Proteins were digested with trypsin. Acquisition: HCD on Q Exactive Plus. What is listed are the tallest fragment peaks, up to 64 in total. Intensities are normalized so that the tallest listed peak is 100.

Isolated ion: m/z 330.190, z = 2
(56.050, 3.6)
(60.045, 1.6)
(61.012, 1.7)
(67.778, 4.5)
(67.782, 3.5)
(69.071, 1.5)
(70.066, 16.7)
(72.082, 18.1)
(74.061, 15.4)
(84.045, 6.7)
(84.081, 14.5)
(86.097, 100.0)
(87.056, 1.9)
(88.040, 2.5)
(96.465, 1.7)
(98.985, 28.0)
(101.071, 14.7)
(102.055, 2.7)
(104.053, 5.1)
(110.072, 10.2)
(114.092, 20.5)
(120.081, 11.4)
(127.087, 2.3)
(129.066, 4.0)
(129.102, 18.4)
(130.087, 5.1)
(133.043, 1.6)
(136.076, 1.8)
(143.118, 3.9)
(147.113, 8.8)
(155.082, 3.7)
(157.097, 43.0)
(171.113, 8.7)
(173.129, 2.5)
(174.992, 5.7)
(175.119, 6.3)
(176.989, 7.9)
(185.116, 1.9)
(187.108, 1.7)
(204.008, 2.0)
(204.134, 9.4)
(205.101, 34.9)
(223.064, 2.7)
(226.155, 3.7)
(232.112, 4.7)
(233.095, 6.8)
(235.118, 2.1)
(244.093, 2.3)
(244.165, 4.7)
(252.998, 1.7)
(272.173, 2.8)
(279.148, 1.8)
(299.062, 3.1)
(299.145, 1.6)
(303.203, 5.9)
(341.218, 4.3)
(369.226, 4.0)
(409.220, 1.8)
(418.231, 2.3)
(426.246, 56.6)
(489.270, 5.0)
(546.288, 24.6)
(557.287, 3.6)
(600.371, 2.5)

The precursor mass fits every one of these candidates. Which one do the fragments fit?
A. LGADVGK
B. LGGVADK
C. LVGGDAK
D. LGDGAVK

Pick A, LGADVGK.

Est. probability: 0.99
Assignments: imm(L/I) 86.097; y6 546.288; y1-H2O 129.102; imm(V) 72.082; imm(K-NH3) 84.081; y2 204.134; y1 147.113; b2 171.113; y3 303.203; y1-NH3 130.087; y5 489.270; a2 143.118; imm(D) 88.040; y4 418.231; int(GAD) 244.093; y2-NH3 187.108